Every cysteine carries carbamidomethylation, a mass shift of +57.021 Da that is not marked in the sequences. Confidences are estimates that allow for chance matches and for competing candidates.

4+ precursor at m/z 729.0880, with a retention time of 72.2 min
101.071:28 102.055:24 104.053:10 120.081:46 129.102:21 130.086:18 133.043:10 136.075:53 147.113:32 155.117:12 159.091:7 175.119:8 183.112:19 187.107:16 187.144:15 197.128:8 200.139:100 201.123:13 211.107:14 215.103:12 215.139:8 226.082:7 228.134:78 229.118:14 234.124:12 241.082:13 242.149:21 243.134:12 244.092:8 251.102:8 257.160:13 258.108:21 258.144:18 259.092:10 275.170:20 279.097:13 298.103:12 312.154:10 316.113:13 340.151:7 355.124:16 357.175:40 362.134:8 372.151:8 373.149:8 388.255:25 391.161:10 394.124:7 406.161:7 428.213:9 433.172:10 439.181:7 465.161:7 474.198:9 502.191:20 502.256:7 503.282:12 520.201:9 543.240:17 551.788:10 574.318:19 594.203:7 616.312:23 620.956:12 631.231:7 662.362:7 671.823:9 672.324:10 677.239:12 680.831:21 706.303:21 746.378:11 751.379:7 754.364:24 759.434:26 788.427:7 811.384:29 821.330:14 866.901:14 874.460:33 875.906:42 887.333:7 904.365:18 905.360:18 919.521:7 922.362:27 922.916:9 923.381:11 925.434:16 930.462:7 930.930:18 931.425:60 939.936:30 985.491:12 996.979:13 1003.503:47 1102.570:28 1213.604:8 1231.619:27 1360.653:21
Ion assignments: 147.113 -> y1, 275.170 -> y2, 388.255 -> y3, 503.282 -> y4, 574.318 -> y5, 759.434 -> y7, 874.460 -> y8, 1003.503 -> y9, 502.256 -> y9(2+), 1102.570 -> y10, 551.788 -> y10(2+), 1231.619 -> y11, 616.312 -> y11(2+), 1360.653 -> y12, 680.831 -> y12(2+), 754.364 -> y13(2+), 811.384 -> y14(2+), 875.906 -> y15(2+), 939.936 -> y16(2+), 228.134 -> b2, 357.175 -> b3, 428.213 -> b4, 543.240 -> b5, 706.303 -> b6, 821.330 -> b7, 129.102 -> y1-H2O, 130.086 -> y1-NH3, 257.160 -> y2-H2O, 258.144 -> y2-NH3, 985.491 -> y9-H2O, 1213.604 -> y11-H2O, 671.823 -> y12-H2O(2+), 672.324 -> y12-NH3(2+), 866.901 -> y15-H2O(2+), 930.930 -> y16-H2O(2+), 931.425 -> y16-NH3(2+), 211.107 -> b2-NH3, 340.151 -> b3-NH3, 904.365 -> b8-H2O, 200.139 -> a2, 187.144 -> TL-CO internal, 197.128 -> TL-H2O internal, 201.123 -> EV-CO internal, 215.139 -> TL internal, 226.082 -> EN-H2O internal, 229.118 -> EV internal, 241.082 -> EE-H2O internal, 242.149 -> LQ internal, 243.134 -> LE internal, 244.092 -> EN internal, 251.102 -> DY-CO internal, 258.108 -> QE internal, 259.092 -> EE internal, 279.097 -> DY internal, 298.103 -> EAD-H2O internal, 316.113 -> EAD internal, 372.151 -> QEN internal, 373.149 -> ENF-H2O internal, 391.161 -> ENF internal, 394.124 -> DYD internal, 406.161 -> FEE internal, 465.161 -> ADYD internal, 520.201 -> ENFE internal, 101.071 -> immonium Q, 102.055 -> immonium E, 120.081 -> immonium F, 136.075 -> immonium Y
Assignment: NLEADYDTLQENFEEVEDGKADIQK [almost certain, 99%]
Modifications: none; Elemental formula: C124H189N31O50; Monoisotopic mass: 2912.3200 Da; Error: +1.0 ppm; Matched intensity: 79%; Backbone bonds with an ion: 21 of 24; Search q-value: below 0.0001; From protein: Myosin heavy chain, striated muscle-like isoform X1 (LOC116299520, A0A6P8IE54); Residues: 1325-1349; Observed mass: 2912.323 Da; Stretches of unproven order: N1-L2, T8-L9, G19-K20

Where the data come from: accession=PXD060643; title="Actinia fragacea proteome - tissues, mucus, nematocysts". The sample analysed here came from Actinia fragacea. Recorded for this sample: material: nematocysts; extract: SDT buffer protein extract, trypsin digest. Proteins were subjected to digestion with trypsin. Instrument = Q Exactive HF.